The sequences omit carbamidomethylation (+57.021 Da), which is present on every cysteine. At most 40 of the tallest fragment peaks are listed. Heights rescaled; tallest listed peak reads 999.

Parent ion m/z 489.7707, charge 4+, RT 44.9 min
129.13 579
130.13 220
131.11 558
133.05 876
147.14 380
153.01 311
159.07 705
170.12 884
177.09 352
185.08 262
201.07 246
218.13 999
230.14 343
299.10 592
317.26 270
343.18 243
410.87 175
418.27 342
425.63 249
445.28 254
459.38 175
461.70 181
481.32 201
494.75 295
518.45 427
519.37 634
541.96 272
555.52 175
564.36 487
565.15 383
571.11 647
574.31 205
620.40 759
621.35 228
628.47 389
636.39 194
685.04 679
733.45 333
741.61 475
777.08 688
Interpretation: NMSAALIKHEQITTTVAK
Confidence in the match: firm
Calculated monoisotopic mass: 1955.0510 Da | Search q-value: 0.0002 | Protein match: Large ribosomal subunit protein bL17 (rplQ, A0A7Y7QWH5) | Residues: 23-40
Matched peaks:
147.14  y1
218.13  y2
317.26  y3
418.27  y4
519.37  y5
620.40  y6
733.45  y7
564.36  y10^2
628.47  y11^2
685.04  y12^2
741.61  y13^2
494.75  y13^3
777.08  y14^2
518.45  y14^3
571.11  y16^3
129.13  y1-H2O
555.52  y10-H2O^2
621.35  y6 M+1

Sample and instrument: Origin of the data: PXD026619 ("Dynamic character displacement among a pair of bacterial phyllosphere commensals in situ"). The study covers Rhizobium sp. Leaf68 and Sphingomonas sp. Leaf257. Digested with trypsin. MS2 spectra: HCD, acquired on Orbitrap Fusion. Fragment masses are of low resolution, good to about 0.5 m/z.